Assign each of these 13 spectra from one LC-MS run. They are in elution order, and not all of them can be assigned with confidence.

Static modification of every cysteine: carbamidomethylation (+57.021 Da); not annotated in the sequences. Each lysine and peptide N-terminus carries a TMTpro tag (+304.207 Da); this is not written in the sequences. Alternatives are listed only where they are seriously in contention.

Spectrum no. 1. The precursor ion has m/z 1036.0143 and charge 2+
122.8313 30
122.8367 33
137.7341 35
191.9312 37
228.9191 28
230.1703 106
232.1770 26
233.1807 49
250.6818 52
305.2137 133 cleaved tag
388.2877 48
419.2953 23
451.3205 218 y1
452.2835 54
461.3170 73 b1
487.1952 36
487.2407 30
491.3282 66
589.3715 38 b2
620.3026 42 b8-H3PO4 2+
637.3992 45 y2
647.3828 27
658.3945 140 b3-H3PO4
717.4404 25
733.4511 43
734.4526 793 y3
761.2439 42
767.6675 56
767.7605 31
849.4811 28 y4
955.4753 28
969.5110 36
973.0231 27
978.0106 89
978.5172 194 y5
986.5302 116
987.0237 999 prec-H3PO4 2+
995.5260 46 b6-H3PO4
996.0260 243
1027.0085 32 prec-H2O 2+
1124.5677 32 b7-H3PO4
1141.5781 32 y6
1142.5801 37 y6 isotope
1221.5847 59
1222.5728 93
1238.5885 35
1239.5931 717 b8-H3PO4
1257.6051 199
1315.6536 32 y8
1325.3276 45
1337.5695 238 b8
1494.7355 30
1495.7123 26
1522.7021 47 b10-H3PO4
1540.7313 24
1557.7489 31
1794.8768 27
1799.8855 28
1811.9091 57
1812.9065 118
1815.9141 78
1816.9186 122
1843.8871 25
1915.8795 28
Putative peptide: RQS(+79.97)SSYEDPWK
Assignment confidence: 95%

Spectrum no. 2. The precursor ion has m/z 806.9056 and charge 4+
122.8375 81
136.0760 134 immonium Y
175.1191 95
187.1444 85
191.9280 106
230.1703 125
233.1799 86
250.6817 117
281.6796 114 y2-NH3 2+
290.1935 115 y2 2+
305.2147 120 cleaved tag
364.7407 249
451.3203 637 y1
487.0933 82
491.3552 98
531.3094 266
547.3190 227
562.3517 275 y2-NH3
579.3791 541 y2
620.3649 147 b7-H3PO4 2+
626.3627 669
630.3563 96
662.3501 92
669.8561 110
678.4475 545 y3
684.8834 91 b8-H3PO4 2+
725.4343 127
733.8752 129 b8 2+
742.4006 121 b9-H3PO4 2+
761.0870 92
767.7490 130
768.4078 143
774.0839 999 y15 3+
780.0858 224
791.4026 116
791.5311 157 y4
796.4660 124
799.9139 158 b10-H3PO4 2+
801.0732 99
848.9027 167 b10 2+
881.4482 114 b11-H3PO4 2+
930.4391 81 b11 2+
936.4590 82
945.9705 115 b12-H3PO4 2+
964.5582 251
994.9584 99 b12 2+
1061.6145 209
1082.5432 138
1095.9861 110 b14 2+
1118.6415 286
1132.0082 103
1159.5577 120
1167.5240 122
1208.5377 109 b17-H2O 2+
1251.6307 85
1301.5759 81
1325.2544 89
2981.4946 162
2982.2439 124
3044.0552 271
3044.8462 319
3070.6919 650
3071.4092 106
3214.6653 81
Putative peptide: TGS(+79.97)TSSKEDDYESDAATIVQK
Assignment confidence: 30%
Alternatives: T(+79.97)GSTSSKEDDYESDAATIVQK (25%); TGSTS(+79.97)SKEDDYESDAATIVQK (20%); TGST(+79.97)SSKEDDYESDAATIVQK (15%)
The doubt is over which residue is modified.

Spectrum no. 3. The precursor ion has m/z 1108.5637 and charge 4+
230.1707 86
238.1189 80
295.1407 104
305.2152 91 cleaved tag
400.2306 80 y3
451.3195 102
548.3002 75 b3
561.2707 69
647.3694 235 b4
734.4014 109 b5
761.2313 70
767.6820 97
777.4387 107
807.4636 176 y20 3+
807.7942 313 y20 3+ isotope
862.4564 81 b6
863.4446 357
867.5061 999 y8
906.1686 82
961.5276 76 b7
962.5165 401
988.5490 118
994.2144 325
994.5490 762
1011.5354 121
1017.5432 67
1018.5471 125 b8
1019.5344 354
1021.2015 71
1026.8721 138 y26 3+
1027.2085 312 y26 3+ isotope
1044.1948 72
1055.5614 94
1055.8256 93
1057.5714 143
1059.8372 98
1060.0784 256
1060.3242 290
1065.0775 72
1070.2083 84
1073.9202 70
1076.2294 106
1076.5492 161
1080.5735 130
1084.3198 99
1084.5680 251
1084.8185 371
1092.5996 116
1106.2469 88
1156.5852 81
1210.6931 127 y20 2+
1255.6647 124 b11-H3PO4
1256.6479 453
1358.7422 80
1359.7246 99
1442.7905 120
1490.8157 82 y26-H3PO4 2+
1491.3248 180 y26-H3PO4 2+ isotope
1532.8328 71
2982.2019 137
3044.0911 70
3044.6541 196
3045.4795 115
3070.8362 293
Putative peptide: GEGVSQVGPGT(+79.97)PPAPES(+79.97)PRKPISGVQGNDPGISLPQR
Assignment confidence: 85%

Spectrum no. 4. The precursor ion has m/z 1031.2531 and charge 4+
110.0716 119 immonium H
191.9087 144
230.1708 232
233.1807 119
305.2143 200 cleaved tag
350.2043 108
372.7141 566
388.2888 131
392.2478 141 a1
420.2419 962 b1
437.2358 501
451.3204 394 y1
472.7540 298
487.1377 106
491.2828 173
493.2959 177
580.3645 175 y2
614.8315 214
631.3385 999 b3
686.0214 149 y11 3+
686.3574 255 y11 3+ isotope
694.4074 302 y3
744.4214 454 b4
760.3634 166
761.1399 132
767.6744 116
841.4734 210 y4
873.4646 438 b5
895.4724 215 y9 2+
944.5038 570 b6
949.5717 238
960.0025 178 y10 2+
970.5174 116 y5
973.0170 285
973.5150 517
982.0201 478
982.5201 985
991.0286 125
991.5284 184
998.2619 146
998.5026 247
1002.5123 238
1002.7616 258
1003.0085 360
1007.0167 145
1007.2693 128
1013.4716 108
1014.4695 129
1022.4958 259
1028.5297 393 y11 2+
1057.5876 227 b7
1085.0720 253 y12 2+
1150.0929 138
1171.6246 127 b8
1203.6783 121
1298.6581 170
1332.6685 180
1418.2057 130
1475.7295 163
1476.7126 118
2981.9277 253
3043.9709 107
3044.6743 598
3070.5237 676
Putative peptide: DPNIEALNGNSS(+79.97)DIEIHEKEEEEFNEK
Assignment confidence: 50%
Alternatives: DPNIEALNGNS(+79.97)SDIEIHEKEEEEFNEK (45%)
The doubt is over which residue is modified.

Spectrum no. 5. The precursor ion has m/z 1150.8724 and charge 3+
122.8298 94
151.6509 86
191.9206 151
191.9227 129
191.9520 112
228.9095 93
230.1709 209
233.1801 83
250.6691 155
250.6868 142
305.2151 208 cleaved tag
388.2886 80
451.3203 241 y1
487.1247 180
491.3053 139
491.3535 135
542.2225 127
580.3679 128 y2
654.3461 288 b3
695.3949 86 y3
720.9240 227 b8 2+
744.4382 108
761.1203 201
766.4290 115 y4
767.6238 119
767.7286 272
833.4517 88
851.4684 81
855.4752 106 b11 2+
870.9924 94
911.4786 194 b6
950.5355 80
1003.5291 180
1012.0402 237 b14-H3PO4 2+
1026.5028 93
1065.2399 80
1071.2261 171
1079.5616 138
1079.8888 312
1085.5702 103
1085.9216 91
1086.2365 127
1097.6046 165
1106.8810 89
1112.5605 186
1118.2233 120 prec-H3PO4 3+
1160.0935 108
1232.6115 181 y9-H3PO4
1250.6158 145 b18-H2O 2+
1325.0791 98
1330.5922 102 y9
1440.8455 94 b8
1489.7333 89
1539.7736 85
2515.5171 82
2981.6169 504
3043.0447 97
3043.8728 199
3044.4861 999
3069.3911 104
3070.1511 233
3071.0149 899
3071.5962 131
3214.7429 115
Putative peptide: SFDLGSPKPGDETT(+79.97)PQGDS(+79.97)ADEK
Assignment confidence: 75%
Alternatives: SFDLGSPKPGDET(+79.97)TPQGDS(+79.97)ADEK (10%)
The doubt is over which residue is modified.

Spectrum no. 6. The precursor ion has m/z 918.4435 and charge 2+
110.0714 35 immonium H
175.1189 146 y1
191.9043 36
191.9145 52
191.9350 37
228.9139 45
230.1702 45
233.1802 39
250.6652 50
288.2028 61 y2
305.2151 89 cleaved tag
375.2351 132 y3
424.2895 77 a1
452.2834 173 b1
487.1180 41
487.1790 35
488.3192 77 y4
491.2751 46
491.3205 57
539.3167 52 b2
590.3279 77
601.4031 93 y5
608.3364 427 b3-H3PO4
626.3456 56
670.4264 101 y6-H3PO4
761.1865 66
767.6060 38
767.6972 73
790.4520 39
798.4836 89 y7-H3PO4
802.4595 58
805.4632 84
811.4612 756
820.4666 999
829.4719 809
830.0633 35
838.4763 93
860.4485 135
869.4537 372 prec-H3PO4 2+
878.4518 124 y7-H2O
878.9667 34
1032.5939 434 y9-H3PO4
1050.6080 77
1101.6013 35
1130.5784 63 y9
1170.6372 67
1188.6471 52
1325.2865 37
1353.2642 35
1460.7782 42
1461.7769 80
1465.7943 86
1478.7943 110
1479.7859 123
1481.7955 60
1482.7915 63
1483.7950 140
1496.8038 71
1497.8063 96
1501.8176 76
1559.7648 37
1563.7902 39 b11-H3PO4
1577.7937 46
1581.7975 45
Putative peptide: FSS(+79.97)PHQS(+79.97)LLSIR
Assignment confidence: 99%

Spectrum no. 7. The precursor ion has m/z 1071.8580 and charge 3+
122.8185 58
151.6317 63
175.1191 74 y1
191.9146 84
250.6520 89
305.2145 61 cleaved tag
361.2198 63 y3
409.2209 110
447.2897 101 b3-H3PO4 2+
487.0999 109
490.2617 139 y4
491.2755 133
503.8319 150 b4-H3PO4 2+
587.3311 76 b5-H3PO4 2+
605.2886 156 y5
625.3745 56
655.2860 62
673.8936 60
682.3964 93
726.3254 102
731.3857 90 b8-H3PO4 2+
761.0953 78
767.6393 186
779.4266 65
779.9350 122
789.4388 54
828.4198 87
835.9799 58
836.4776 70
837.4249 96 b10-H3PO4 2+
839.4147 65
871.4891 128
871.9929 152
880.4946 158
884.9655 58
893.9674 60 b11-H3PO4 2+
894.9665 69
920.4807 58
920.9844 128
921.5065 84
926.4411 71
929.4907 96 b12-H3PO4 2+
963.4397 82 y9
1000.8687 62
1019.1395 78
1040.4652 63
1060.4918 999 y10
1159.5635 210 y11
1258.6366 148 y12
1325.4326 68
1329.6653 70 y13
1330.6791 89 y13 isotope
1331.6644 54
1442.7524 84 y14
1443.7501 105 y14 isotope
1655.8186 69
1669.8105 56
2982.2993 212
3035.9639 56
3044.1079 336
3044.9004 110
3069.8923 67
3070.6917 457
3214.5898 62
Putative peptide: S(+79.97)KSIS(+79.97)SSNPDLAVVPGSVDDEVSR
Assignment confidence: 55%
Alternatives: SKS(+79.97)IS(+79.97)SSNPDLAVVPGSVDDEVSR (35%)
The doubt is over which residue is modified.

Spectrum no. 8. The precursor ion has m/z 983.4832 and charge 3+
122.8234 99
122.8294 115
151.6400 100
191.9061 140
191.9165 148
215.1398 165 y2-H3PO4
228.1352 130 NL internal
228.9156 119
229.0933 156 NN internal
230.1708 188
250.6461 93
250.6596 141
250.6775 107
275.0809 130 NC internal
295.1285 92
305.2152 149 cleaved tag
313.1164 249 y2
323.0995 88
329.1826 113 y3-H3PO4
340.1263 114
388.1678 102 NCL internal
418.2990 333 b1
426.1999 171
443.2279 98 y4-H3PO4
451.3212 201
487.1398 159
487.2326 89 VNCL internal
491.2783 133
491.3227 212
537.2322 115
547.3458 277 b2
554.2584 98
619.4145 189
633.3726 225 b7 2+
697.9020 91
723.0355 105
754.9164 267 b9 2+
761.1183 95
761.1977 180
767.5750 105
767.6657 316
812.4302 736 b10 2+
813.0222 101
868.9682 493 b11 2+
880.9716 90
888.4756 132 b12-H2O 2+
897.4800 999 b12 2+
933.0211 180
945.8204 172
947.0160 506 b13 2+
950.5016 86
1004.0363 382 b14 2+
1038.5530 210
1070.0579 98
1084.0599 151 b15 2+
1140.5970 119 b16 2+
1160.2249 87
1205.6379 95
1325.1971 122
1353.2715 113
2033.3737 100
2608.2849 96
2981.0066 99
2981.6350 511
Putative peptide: LEGGKGDQDDLGVNCLQNNLT(+79.97)
Assignment confidence: 99%

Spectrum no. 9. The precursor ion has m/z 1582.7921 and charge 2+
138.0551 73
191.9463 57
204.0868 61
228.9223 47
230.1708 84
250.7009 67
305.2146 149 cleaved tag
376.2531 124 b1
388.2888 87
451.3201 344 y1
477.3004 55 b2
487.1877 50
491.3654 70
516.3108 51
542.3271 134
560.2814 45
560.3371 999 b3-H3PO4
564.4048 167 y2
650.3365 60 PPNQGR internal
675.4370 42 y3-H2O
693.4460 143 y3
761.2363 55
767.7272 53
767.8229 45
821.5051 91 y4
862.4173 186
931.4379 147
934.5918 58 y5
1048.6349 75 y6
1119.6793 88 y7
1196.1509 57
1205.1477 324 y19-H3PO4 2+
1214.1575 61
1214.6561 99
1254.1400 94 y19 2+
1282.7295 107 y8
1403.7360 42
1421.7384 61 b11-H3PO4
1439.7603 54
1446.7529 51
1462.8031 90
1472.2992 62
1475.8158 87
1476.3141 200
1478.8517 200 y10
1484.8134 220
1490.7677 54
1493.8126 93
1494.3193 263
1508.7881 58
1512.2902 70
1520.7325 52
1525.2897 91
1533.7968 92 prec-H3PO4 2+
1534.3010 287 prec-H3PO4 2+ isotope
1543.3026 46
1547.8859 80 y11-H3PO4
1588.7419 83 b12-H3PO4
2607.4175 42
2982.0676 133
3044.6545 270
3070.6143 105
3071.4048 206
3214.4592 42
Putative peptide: ATT(+79.97)PPNQGRPDS(+79.97)PVYANLQELK
Assignment confidence: 99%

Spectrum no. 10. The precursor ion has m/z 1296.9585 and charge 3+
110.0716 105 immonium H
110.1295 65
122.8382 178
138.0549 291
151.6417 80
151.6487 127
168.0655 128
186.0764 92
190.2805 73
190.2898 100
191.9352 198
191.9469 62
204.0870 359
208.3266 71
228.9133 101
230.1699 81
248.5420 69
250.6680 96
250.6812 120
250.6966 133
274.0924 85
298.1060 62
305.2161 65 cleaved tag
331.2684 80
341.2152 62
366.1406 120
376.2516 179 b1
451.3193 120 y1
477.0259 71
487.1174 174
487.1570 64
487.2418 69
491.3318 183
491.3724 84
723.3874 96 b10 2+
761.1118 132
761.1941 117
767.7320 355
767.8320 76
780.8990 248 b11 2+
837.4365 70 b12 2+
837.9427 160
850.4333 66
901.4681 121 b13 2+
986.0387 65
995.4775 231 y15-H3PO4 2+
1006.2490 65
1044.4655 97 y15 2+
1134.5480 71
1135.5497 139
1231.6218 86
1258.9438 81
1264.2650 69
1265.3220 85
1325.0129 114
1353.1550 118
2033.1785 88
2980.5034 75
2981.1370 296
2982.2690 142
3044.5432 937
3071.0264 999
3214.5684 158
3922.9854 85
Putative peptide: APYTLDTLHEDLQPPGTNCESEES(+79.97)IQQK
Assignment confidence: 40%
Alternatives: APYTLDTLHEDLQPPGTNCES(+79.97)EESIQQK (15%); APYTLDTLHEDLQPPGT(+79.97)NCESEESIQQK (5%)
The doubt is over which residue is modified.

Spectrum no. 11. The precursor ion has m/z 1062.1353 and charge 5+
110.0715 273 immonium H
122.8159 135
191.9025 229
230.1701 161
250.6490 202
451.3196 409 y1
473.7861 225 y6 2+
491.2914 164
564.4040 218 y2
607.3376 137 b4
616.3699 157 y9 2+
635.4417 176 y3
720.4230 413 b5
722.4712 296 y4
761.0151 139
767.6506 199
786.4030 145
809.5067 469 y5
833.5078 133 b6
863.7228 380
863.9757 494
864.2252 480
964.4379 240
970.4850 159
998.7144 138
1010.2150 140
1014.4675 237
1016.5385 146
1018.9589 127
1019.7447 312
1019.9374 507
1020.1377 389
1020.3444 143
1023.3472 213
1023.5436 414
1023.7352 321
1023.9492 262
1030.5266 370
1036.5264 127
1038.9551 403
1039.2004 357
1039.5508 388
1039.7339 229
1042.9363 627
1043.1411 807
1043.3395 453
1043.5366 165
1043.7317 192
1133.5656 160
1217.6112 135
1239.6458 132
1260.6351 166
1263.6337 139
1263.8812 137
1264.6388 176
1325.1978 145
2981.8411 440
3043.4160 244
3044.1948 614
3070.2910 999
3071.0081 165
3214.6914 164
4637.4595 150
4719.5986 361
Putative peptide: SGSALLQS(+79.97)QSSTEDPKDEPTELKQDS(+79.97)EDLATHSSALK
Assignment confidence: 20%
Alternatives: SGSALLQS(+79.97)QS(+79.97)STEDPKDEPTELKQDSEDLATHSSALK (15%); SGSALLQS(+79.97)QSS(+79.97)TEDPKDEPTELKQDSEDLATHSSALK (15%); SGSALLQS(+79.97)QSSTEDPKDEPT(+79.97)ELKQDSEDLATHSSALK (5%)
The doubt is over which residue is modified.

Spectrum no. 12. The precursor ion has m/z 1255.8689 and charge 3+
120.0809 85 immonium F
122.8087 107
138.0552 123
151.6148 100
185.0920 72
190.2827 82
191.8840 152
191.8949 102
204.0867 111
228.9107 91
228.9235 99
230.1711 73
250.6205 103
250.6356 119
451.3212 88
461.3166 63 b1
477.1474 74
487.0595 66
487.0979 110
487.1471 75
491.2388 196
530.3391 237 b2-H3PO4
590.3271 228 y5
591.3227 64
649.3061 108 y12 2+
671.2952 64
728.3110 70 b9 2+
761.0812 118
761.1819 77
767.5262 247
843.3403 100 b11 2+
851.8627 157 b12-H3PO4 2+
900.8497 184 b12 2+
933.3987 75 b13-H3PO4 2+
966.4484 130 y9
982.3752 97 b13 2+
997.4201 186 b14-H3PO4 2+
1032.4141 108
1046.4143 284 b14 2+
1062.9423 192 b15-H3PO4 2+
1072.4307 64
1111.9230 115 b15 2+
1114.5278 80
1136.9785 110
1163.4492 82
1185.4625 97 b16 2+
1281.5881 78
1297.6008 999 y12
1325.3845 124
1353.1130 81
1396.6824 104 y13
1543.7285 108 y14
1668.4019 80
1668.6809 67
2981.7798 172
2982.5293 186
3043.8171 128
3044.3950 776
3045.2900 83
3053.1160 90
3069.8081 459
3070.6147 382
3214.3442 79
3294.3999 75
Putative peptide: RS(+79.97)PQENEDDDDDYQMFVPSFSSSDLNSTR
Assignment confidence: 90%

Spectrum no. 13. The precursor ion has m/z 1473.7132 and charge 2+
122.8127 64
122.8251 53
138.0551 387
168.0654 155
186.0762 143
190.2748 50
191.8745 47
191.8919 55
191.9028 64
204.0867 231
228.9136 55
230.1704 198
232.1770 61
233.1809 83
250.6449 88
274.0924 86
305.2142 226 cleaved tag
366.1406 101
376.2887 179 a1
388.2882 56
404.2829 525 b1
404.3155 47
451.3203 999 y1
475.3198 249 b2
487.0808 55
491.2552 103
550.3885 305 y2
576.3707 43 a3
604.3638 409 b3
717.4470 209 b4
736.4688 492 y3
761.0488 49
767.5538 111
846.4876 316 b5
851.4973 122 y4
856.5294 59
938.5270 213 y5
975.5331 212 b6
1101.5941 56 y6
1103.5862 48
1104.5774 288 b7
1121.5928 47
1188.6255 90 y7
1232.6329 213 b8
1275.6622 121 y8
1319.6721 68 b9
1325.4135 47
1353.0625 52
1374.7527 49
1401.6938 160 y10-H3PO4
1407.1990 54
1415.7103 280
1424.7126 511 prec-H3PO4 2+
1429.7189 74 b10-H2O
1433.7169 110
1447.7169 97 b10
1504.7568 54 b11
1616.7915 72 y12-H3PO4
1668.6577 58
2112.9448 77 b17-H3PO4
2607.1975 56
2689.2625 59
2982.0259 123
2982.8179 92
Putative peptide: VAELEEEQSQGS(+79.97)SSYSDWVK
Assignment confidence: 85%
Alternatives: VAELEEEQSQGSS(+79.97)SYSDWVK (5%)
The doubt is over which residue is modified.

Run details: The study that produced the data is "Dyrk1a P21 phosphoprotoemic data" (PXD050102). The sample material stems from Mus musculus. Experimental condition: material: whole brain; time: postnatal day 21; extract: phosphopeptide immunoaffinity enrichment. For digestion, trypsin was used. The instrument in this experiment was Orbitrap Fusion; ions were fragmented by HCD.